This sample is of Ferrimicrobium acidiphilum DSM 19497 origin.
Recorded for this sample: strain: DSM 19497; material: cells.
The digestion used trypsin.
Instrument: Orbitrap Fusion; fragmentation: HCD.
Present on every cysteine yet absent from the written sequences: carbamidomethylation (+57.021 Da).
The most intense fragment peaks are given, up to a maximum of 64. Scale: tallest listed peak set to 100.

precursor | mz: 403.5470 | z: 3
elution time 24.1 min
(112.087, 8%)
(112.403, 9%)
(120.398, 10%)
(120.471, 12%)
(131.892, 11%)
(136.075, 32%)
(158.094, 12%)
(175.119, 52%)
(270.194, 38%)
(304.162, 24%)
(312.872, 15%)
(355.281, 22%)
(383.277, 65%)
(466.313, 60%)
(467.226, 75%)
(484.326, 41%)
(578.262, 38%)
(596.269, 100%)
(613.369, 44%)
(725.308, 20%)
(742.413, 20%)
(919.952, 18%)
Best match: RLLTQ[+0.9840]EYER, firm
Modified residues: deamidation on Q5
Elemental formula: C52H85N15O18
Monoisotopic mass: 1207.6197 Da
Mass error: -0.4 ppm
Bond coverage: 7 of 8
Protein: Chromosome partition protein Smc (smc1, A0A0D8FW87)
Residues: 725-733
Organism: Ferrimicrobium acidiphilum
Precursor neutral mass: 1207.619 Da
What each peak is: 596.269 [y4]; 467.226 [y3]; 383.277 [b3]; 466.313 [b4-18]; 175.119 [y1]; 613.369 [b5]; 484.326 [b4]; 270.194 [b2]; 578.262 [y4-18]; 136.075 [imm(Y)]; 304.162 [y2]; 355.281 [a3]; 742.413 [b6]; 725.308 [y5]; 158.094 [y1-17]; 112.087 [imm(R-17)]